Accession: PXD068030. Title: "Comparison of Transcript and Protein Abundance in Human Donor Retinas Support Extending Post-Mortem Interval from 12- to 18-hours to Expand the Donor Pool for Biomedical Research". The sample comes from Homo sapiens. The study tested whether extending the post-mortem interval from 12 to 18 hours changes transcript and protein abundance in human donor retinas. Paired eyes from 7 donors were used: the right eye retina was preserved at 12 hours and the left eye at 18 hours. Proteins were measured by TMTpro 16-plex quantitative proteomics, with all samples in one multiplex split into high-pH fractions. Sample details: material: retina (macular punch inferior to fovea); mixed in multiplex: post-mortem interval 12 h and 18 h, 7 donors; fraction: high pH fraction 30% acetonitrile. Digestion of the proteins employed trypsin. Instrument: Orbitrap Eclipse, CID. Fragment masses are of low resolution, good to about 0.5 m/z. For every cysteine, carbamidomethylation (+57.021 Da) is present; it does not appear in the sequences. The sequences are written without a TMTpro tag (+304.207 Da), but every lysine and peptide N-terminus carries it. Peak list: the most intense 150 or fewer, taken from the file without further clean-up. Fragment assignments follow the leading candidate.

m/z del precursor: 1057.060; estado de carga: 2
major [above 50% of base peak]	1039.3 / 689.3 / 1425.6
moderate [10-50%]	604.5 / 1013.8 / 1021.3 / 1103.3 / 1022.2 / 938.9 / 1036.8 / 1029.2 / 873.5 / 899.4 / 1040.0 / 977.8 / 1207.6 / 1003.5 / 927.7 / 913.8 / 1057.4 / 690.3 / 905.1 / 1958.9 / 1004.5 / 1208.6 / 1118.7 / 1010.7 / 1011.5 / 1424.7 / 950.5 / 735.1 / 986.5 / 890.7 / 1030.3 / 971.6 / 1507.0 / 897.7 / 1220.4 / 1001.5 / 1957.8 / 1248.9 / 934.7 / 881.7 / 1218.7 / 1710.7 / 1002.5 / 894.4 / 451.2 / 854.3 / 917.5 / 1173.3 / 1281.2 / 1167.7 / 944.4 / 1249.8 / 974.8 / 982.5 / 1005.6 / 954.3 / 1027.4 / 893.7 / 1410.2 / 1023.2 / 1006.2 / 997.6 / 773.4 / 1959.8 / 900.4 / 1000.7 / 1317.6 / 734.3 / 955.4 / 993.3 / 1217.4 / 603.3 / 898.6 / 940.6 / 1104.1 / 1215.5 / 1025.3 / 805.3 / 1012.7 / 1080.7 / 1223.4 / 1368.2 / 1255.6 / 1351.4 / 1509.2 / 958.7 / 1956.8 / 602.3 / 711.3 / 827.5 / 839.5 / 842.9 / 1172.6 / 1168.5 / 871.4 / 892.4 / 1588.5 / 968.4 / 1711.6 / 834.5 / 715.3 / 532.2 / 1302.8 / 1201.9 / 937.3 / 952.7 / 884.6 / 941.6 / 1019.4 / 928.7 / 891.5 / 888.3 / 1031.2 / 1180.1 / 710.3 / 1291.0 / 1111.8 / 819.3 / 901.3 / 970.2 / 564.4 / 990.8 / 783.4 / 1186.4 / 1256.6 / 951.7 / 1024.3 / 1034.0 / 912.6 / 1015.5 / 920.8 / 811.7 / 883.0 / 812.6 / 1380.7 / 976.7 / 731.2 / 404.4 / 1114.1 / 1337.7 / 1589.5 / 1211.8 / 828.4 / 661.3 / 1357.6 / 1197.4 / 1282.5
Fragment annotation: y7 at 689.3; y9 +ID at 917.5; y10 +W at 1103.3; b1 +V at 404.4; b2 +Q at 532.2; b3 +A at 603.3; b4 +M at 734.3; b6 +YI at 1010.7; b9 +WID at 1424.7; a6 at 982.5; y7 isotope at 690.3
Possible peptides:
1. VQAMYIWIDGTGEGLR (prob. 90%)
Modified residues: only the fixed ones | Molecular formula: C89[13C]7H150N22[15N]2O27S | Share of listed intensity explained: 9% | From protein: Glutamine synthetase (GLUL, P15104)